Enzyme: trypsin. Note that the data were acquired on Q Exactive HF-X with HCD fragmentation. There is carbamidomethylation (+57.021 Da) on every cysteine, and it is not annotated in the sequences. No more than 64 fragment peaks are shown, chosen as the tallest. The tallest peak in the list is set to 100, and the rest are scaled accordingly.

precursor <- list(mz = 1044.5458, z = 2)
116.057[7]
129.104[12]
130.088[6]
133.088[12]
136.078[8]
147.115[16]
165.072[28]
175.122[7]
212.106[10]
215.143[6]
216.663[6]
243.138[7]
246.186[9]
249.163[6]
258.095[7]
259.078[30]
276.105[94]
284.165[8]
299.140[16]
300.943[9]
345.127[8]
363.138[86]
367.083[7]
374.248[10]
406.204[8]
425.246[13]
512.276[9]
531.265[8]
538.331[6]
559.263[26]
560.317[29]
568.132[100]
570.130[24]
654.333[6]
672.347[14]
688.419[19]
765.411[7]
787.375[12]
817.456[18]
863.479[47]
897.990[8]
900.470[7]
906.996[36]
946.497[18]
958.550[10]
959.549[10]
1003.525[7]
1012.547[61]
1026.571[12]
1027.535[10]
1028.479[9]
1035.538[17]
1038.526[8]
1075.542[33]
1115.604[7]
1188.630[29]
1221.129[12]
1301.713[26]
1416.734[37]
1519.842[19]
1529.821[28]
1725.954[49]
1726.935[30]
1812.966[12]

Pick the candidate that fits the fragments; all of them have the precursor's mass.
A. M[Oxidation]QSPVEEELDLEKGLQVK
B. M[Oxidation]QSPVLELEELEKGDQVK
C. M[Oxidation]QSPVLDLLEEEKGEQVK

Candidate C: M[Oxidation]QSPVLDLLEEEKGEQVK. The counts of b and y ions that match are 11 for A, 13 for B and 19 for C.

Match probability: 99%
Matched peaks: 147.115 y1 | 246.186 y2 | 374.248 y3 | 560.317 y5 | 817.456 y7 | 946.497 y8 | 1075.542 y9 | 1188.630 y10 | 1301.713 y11 | 1416.734 y12 | 1529.821 y13 | 765.411 y13^2 | 1725.954 y15 | 863.479 y15^2 | 1812.966 y16 | 906.996 y16^2 | 276.105 b2 | 363.138 b3 | 559.263 b5 | 672.347 b6 | 787.375 b7 | 900.470 b8 | 129.104 y1-H2O | 130.088 y1-NH3 | 897.990 y16-H2O^2 | 212.106 b2-CH4SO | 258.095 b2-H2O | 259.078 b2-NH3 | 299.140 b3-CH4SO | 345.127 b3-H2O | 654.333 b6-H2O | 531.265 a5 | 1012.547 prec-CH4SO^2 | 1035.538 prec-H2O^2 | 215.143 internal LE-CO | 243.138 internal LE | 284.165 internal SPV | 425.246 internal PVLD | 538.331 internal PVLDL